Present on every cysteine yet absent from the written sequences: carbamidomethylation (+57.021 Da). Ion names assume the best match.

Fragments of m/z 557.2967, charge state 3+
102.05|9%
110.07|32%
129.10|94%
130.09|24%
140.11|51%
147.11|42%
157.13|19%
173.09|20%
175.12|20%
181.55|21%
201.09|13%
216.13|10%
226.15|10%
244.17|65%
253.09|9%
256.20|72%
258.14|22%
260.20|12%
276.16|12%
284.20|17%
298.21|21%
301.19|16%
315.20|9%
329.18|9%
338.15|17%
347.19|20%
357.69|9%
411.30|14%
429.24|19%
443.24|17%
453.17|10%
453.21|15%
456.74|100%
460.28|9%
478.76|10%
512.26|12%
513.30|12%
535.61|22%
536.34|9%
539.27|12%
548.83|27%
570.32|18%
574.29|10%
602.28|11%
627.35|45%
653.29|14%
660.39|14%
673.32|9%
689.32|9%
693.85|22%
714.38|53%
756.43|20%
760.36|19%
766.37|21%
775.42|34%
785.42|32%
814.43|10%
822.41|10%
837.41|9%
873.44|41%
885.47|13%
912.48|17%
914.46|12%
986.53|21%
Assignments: {"147.11": "y1+ +K", "244.17": "y2+ +P", "315.20": "y3+ +A", "513.30": "y5+ +PT", "570.32": "y6+ +G", "627.35": "y7+ +G", "714.38": "y8+ +S", "357.69": "y8++", "785.42": "y9+ +A", "914.46": "y10+ +E", "693.85": "y14++", "284.20": "b2+ +K[Propionyl]V", "756.43": "b6+", "885.47": "b7+ +E", "443.24": "b7++", "478.76": "b8++ +A", "129.10": "y1-H2O+", "130.09": "y1-NH3+", "226.15": "y2-H2O+", "157.13": "a1+", "256.20": "a2+", "102.05": "immonium E"}
Best match: K[Propionyl]VSKQEEASGGPTAPK
Estimated confidence: 0.85
Lower-ranked matches: none in contention
Mods: propionylation on K1 | Formula: C71H120N20O26 | Precursor error: +0.0 ppm | Explained intensity: 44% | Bond coverage: 10 of 15 | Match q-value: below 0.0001 | Source protein: Vasodilator-stimulated phosphoprotein (VASP, P50552) | Protein's organism: Homo sapiens | Order not shown by the fragments: K1-V2, S3-E6, P12-T13

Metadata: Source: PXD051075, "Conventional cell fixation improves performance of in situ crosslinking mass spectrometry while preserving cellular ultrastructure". The study's record names Escherichia coli and Homo sapiens. Sample details: strain: A549; material: cells; treatment: no fixation; dose: 1 mM labeling reagent; time: 30 min labeling; medium: Ham's F-12K with 10% FBS. Protein cleavage by trypsin. How were the spectra acquired? On Orbitrap Eclipse, using HCD.